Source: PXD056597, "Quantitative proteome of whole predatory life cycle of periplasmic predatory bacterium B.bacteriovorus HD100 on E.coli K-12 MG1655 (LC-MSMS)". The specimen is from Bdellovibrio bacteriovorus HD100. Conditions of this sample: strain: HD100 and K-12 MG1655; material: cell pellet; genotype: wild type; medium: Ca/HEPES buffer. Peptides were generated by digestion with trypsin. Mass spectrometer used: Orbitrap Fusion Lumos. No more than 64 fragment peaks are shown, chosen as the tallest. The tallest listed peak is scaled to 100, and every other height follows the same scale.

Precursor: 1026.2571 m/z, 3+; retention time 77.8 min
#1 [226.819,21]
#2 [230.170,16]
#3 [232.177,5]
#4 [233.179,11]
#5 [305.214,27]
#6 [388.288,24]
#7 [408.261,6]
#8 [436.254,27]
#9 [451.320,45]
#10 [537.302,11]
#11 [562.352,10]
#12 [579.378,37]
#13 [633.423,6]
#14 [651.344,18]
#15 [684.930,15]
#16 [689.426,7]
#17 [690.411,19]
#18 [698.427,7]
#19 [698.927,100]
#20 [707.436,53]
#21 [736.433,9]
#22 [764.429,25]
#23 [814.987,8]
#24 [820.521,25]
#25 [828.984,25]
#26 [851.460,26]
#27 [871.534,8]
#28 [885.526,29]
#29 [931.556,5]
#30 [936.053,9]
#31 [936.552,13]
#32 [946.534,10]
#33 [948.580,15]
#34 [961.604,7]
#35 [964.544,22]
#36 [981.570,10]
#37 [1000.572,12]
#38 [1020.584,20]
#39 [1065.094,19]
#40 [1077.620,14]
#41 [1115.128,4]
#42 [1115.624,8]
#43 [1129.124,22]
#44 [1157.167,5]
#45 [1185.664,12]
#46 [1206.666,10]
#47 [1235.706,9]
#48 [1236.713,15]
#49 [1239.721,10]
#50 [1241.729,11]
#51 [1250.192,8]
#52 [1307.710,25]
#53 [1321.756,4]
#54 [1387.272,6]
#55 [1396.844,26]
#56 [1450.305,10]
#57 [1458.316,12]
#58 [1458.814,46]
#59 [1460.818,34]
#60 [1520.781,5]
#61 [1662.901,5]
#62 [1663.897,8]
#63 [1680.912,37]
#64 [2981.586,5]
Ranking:
1) (+304.21)-MTNLSLK(+304.21)PYLTEEQIQQK(+304.21), 50%
2) (+304.21)-MTNLSLK(+304.21)PYITEEQIQQK(+304.21), 50%
Mass alone cannot separate the I and L versions.
Assignments, taking the likeliest candidate: 698.927 b7^2, 707.436 y3, 451.320 y1, 1680.912 y11, 579.378 y2, 885.526 b10^2, 436.254 b1, 305.214 tag ion, 851.460 b5, 1396.844 b7, 764.429 b4, 828.984 b9^2, 1307.710 y8, 820.521 y4, 1129.124 b14^2, 964.544 b6, 1020.584 prec-NH3^3, 690.411 y3-NH3, 1065.094 b13^2, 651.344 b3, 948.580 y5, 1077.620 y6, 936.552 a6, 1000.572 b12^2, 1185.664 b15^2, 537.302 b2, 1206.666 y7, 562.352 y2-NH3, 946.534 b6-H2O, 936.053 b11^2, 736.433 a4, 1663.897 y11-NH3, 689.426 y3-H2O, 408.261 a1, 633.423 SLK(+304.21) internal, 931.556 y5-NH3, 1157.167 y14^2, 1662.901 y11-H2O